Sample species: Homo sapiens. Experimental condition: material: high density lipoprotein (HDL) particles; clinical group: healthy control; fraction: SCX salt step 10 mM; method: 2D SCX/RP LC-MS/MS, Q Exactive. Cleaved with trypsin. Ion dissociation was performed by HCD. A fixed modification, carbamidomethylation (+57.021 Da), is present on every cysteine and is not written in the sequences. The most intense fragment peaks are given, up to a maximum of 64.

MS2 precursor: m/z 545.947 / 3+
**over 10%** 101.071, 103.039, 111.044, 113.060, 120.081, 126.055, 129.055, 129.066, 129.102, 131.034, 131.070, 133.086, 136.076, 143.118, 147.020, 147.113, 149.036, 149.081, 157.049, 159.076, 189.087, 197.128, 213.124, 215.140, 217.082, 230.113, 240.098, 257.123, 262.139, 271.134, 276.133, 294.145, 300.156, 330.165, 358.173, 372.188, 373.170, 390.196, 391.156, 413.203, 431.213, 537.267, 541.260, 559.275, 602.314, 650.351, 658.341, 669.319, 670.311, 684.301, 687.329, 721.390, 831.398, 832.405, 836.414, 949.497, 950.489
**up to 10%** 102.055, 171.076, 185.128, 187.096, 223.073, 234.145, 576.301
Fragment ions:
imm(Q): 101.071
imm(E): 102.055
imm(F): 120.081
y1-H2O+: 129.102
y1+: 147.113
internal-AL: 185.128
a2+: 189.087
internal-LT-H2O: 197.128
internal-LT: 215.140
b2+: 217.082
internal-TQ: 230.113
internal-QQ: 257.123
y2+: 262.139
internal-FQ: 276.133
internal-LN[Deamidated]A: 300.156
b3+: 330.165
internal-TQQ: 358.173
y3-H2O+: 372.188
y3-NH3+: 373.170
y3+: 390.196
b4-H2O+: 413.203
b4+: 431.213
y4+: 537.267
b5-H2O+: 541.260
b5+: 559.275
y5+: 650.351
b6-H2O+: 669.319
b6-NH3+: 670.311
b6+: 687.329
y6+: 721.390
y7+: 836.414
y8+: 949.497
Proposed sequence: SELTQQLN[Deamidated]ALFQDK
Estimated probability: 99%
Next best: none
Modified residues: deamidation on N8
Calculated mass: 1634.8152 Da
Source protein: Apolipoprotein A-IV (APOA4, P06727)
Organism: Homo sapiens
Precursor neutral mass: 1634.819 Da
Order not shown by the fragments: S1-E2